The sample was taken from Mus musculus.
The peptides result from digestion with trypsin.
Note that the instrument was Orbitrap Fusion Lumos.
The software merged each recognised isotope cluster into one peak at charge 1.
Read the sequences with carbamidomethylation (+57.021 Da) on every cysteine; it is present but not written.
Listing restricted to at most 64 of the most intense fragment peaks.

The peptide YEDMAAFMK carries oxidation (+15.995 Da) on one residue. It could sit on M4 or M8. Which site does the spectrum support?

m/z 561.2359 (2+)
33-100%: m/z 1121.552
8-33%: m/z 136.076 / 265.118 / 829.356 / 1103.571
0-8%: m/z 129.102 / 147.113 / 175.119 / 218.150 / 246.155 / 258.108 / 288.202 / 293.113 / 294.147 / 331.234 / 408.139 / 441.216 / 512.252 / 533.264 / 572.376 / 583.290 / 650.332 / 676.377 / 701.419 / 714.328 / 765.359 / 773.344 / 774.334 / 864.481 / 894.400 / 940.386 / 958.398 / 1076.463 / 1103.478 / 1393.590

Assigned site M8: YEDMAAFM(ox)K. For y(3) at 441.216, y(4) at 512.252 and y(5) at 583.290, M8 gives a match and placement on M4 gives none.

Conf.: very strong
Peak assignments: y(1)-H2O at 129.102; immonium Y at 136.076; y(1) at 147.113; a(2) at 265.118; b(2) at 293.113; y(2) at 294.147; b(3) at 408.139; y(3) at 441.216; y(4) at 512.252; y(5) at 583.290; y(6)-CH4SO at 650.332; y(6) at 714.328; y(7)-CH4SO at 765.359; y(7) at 829.356; y(8)-CH4SO at 894.400; y(8)-H2O at 940.386; y(8) at 958.398